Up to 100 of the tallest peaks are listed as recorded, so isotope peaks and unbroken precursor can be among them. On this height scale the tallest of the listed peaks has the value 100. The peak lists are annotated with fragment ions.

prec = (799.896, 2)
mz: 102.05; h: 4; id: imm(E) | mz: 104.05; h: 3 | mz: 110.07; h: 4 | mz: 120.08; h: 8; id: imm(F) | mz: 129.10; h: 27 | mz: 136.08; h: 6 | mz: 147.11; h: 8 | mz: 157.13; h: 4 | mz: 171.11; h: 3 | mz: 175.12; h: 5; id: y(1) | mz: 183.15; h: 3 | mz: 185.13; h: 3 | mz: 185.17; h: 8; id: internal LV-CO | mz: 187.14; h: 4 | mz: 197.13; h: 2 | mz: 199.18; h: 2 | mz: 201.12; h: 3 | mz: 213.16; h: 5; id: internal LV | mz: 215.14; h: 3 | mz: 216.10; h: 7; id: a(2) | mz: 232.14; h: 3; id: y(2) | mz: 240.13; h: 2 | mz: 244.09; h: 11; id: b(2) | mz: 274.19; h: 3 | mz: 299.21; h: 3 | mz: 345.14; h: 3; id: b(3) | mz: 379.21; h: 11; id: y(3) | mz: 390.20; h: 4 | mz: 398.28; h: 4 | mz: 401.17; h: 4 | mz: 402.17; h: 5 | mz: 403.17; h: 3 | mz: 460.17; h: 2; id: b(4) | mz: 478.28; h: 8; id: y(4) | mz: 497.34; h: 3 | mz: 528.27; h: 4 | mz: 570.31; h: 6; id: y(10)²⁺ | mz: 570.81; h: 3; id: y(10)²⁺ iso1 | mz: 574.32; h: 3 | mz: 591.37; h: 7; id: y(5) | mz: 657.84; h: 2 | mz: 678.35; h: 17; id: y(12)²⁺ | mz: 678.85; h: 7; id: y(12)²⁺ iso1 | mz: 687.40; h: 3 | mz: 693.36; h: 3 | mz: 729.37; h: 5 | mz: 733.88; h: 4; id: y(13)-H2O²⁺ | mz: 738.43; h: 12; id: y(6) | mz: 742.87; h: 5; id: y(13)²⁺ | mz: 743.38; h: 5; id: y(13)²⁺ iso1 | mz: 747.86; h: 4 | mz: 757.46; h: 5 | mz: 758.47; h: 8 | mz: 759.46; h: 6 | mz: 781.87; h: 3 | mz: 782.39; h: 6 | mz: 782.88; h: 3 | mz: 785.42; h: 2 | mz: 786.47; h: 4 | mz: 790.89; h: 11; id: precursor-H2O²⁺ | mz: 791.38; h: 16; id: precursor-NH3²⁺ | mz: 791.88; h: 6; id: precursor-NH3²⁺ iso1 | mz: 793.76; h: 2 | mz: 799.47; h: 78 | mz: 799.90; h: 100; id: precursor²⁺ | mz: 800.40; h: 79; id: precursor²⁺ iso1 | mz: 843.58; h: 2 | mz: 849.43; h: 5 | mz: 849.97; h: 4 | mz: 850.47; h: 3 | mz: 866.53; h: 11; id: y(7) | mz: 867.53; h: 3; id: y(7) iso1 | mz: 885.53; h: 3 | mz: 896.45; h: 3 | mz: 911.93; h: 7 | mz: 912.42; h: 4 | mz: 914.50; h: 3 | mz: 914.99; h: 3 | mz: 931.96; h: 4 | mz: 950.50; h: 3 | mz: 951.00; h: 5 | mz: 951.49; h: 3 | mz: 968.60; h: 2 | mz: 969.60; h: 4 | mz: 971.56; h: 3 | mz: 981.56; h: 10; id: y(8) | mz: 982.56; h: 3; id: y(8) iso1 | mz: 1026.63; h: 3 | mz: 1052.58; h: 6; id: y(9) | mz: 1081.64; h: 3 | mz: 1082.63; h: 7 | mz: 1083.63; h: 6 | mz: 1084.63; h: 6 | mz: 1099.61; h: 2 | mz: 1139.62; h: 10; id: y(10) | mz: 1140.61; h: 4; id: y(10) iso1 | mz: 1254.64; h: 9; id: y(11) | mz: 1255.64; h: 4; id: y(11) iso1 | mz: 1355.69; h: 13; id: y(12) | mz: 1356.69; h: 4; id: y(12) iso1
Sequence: NETDSADKFLVFGR
ID confidence: 99%
Molecular formula: C70H107N19O24; Explained intensity: 56%; Cleavages seen: 13 of 13; Protein: Large ribosomal subunit assembly factor BipA (bipA, F0RG99); Neutral mass: 1597.777 Da; Specificity: one end was not made by the enzyme

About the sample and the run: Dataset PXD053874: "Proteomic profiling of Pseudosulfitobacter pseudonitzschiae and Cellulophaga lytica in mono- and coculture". Organisms in this study: Cellulophaga lytica and Pseudosulfitobacter pseudonitzschiae. Sample conditions: material: cells from agar colonies; medium: RMAR agar (1.2% agar). The peptides come from proteins digested with trypsin. Acquisition details: instrument Orbitrap Exploris 480, fragmentation HCD.